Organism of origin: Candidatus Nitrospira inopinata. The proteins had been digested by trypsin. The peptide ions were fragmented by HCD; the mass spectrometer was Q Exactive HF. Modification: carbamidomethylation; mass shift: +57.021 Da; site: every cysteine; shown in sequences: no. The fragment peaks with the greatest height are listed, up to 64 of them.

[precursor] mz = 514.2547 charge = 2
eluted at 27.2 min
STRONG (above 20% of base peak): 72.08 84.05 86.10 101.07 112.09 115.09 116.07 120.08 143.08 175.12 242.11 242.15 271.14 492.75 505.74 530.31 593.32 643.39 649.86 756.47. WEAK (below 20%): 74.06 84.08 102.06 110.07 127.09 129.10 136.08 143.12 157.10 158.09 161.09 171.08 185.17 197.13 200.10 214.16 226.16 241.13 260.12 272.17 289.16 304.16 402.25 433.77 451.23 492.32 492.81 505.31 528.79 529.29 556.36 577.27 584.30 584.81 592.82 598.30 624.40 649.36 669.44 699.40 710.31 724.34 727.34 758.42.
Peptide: (carb)-TREFFER - 65%; something else - 35%
Neutral mass: 1026.495 Da
Peak labels: imm. T (74.06), imm. E-H2O (84.05), imm. E (102.06), imm. R-NH3 (112.09), imm. F (120.08), y1-NH3 (158.09), y1 (175.12), y2 (304.16), y3 (451.23), prec-NH3++ (505.74), b4 (577.27), y4 (598.30), y5-NH3 (710.31), b5 (724.34), y5 (727.34)